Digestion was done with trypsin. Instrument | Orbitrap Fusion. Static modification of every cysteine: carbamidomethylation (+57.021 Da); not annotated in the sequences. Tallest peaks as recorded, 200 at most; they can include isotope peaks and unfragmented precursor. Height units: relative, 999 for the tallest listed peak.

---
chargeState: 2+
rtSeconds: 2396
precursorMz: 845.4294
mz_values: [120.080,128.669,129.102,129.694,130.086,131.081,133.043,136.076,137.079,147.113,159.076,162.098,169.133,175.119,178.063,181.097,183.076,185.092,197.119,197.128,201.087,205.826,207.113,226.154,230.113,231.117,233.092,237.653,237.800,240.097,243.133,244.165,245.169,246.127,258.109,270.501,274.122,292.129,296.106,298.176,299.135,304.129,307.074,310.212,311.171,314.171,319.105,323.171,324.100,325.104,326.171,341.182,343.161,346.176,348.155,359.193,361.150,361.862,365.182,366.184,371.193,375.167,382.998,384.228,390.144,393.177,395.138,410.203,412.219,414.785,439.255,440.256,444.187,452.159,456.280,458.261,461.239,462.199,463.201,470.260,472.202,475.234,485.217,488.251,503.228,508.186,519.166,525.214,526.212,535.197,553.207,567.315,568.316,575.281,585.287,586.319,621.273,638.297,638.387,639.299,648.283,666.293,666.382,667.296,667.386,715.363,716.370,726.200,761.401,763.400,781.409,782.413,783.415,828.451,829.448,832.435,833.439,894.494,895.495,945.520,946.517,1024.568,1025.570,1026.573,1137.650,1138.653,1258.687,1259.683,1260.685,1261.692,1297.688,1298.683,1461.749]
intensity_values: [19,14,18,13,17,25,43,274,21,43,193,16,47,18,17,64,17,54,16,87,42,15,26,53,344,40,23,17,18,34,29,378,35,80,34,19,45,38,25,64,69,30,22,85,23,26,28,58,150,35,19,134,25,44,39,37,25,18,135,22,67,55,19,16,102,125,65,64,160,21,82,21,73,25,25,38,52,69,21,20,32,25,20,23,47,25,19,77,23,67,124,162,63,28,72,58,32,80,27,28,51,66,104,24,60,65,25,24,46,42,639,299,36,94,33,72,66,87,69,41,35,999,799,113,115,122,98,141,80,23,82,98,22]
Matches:
  TGAYCIPVLEQVDPK: 99%
Mods: only the fixed ones | Calculated monoisotopic mass: 1688.8444 Da | Backbone bonds with an ion: 12 of 14 | Observed mass: 1688.844 Da
Peak annotations: 129.10 -> y1-H2O | 130.09 -> y1-NH3 | 131.08 -> a2 | 133.04 -> imm(C(cam)) | 136.08 -> imm(Y) | 137.08 -> imm(Y) 13C | 147.11 -> y1 | 159.08 -> b2 | 169.13 -> internal PV-CO | 197.13 -> internal PV | 226.15 -> y2-H2O | 230.11 -> b3 | 231.12 -> b3 13C | 240.10 -> internal EQ-H2O | 243.13 -> internal LE | 244.17 -> y2 | 245.17 -> y2 13C | 246.13 -> internal CI-CO | 258.11 -> internal EQ | 274.12 -> internal CI | 292.13 -> internal GAY | 296.11 -> internal YC-CO | 310.21 -> internal IPV | 324.10 -> internal YC | 325.10 -> internal YC 13C | 341.18 -> y3-H2O | 343.16 -> internal QVD | 359.19 -> y3 | 365.18 -> a4 | 366.18 -> a4 13C | 371.19 -> internal LEQ | 375.17 -> b4-H2O | 393.18 -> b4 | 395.14 -> internal AYC | 439.26 -> internal PVLE | 440.26 -> internal PVLE 13C | 452.16 -> internal GAYC | 458.26 -> y4 | 470.26 -> internal VLEQ | 472.20 -> internal EQVD | 525.21 -> a5 | 526.21 -> a5 13C | 535.20 -> b5-H2O | 553.21 -> b5 | 567.32 -> internal PVLEQ | 568.32 -> internal PVLEQ 13C | 586.32 -> y5 | 638.30 -> a6 | 639.30 -> a6 13C | 648.28 -> b6-H2O | 666.29 -> b6 | 666.38 -> internal PVLEQV | 667.30 -> b6 13C | 667.39 -> internal PVLEQV 13C | 715.36 -> y6 | 716.37 -> y6 13C | 828.45 -> y7 | 829.45 -> y7 13C | 1024.57 -> y9 | 1025.57 -> y9 13C | 1026.57 -> y9 13C2 | 1137.65 -> y10 | 1138.65 -> y10 13C | 1297.69 -> y11 | 1298.68 -> y11 13C